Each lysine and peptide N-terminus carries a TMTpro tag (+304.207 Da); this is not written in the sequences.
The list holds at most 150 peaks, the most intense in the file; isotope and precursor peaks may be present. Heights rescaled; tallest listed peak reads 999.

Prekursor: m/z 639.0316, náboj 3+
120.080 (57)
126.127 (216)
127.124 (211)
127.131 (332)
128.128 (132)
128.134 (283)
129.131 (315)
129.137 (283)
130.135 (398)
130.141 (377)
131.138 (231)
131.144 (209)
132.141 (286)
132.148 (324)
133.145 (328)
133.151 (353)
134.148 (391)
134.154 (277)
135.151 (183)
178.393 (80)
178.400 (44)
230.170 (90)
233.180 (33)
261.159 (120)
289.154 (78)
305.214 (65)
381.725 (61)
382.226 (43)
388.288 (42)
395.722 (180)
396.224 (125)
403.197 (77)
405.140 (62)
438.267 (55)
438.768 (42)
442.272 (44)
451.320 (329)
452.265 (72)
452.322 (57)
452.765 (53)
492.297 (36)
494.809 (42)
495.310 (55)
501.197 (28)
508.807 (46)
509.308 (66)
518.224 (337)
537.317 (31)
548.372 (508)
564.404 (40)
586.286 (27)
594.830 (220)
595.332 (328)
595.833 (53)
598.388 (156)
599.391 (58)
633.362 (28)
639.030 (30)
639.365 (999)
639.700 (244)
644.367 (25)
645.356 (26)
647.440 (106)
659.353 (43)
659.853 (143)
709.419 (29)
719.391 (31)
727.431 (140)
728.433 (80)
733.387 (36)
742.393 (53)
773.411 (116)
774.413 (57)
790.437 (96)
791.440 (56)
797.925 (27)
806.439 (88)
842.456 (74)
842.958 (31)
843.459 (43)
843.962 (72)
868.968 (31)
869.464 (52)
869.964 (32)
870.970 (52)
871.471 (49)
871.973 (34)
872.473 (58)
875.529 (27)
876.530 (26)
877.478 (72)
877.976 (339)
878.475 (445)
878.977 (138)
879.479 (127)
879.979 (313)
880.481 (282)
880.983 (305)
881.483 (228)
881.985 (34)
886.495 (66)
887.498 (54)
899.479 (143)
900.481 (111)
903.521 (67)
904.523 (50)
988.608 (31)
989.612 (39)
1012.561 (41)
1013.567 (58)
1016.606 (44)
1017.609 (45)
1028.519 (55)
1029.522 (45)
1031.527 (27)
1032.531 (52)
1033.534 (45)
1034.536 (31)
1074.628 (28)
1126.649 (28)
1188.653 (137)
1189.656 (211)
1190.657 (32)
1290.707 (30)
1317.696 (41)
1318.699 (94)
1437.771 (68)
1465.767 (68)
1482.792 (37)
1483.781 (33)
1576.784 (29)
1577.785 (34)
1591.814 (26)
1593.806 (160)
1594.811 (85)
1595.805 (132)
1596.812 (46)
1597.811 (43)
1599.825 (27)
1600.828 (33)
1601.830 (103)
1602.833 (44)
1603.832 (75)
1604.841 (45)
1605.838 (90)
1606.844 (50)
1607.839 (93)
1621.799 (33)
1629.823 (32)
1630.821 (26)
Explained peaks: [(130.14, "reporter ion"), (134.15, "reporter ion"), (130.14, "reporter ion"), (133.15, "reporter ion"), (127.13, "reporter ion"), (451.32, "y1"), (133.15, "reporter ion"), (132.15, "reporter ion"), (129.13, "reporter ion"), (132.14, "reporter ion"), (129.14, "reporter ion"), (128.13, "reporter ion"), (134.15, "reporter ion"), (131.14, "reporter ion"), (594.83, "b8^2+"), (126.13, "reporter ion"), (127.12, "reporter ion"), (131.14, "reporter ion"), (135.15, "reporter ion"), (395.72, "b4^2+"), (598.39, "y2"), (899.48, "y5"), (727.43, "y3"), (1188.65, "b8"), (128.13, "reporter ion"), (396.22, "b4^2+ iso1"), (773.41, "b4-NH3"), (900.48, "y5 iso1"), (790.44, "b4"), (728.43, "y3 iso1"), (842.46, "y4"), (452.27, "b5^2+"), (903.52, "b5"), (886.50, "b5-NH3"), (305.21, "whole tag"), (599.39, "y2 iso1"), (774.41, "b4-NH3 iso1"), (452.32, "y1 iso1"), (120.08, "immonium F"), (791.44, "b4 iso1"), (887.50, "b5-NH3 iso1"), (452.77, "b5^2+ iso1"), (904.52, "b5 iso1"), (508.81, "b6^2+"), (1017.61, "b6 iso1"), (1016.61, "b6"), (659.35, "b9^2+"), (843.46, "y4 iso1"), (1012.56, "y6"), (1317.70, "b9"), (989.61, "a6 iso1"), (988.61, "a6"), (537.32, "b7^2+"), (639.03, "p^3+"), (709.42, "y3-H2O"), (875.53, "a5"), (876.53, "a5 iso1"), (644.37, "b3-NH3")]
Call: REAEILGDEFK
Conf.: 0.99
PTMs: only the fixed ones | Intensity explained: 48% | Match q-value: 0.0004 | From protein: Clathrin light chain (CLC1, P17891) | Protein positions: 30-40 | Measured neutral mass: 1914.073 Da

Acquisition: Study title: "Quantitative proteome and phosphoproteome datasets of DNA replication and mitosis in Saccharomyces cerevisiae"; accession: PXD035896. The sample originates from Saccharomyces cerevisiae. The study profiles proteome and phosphoproteome changes during S-phase progression and mitotic arrest in budding yeast. Triplicate cultures were synchronized in G1 with alpha factor and released into fresh medium (harvested at 30 and 40 min, early and late S-phase) or into nocodazole (harvested at 90 min, mitotic arrest). Samples were multiplexed with TMT isobaric tags. Cells harvested by centrifugation, rinsed with 20% TCA, digested, TMT-labelled and multiplexed; proteome and phosphopeptide-enriched fractions analysed on Orbitrap Fusion Lumos and Orbitrap Eclipse. Protease for the digest: trypsin. The technique used to fragment the peptides was HCD.